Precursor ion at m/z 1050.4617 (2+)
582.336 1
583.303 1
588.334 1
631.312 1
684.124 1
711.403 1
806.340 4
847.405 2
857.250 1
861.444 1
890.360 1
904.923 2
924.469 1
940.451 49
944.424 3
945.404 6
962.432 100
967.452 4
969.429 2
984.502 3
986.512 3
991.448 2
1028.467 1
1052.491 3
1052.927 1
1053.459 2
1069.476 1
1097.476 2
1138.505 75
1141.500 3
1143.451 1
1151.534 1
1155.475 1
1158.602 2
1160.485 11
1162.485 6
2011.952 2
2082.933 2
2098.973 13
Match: [Acetyl]-M[Oxidation]GLKGAWC[Carbamidomethyl]FPWC[Carbamidomethyl]GC[Carbamidomethyl]RR
Assignment confidence: 60%
Measured neutral mass: 2098.909 Da
Fragment assignments:
ion	m/z
y7	991.448
y8	1138.505
b8	962.432
b8-H2O	944.424
b8-NH3	945.404

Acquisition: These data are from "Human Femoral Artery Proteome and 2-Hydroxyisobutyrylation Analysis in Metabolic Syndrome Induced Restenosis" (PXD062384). Sample origin: Homo sapiens. The proteins underwent trypsin digestion. Mass spectrometer: timsTOF Pro. These are deconvoluted peaks, so an ion of higher charge, the precursor included, can appear at its 1+ m/z.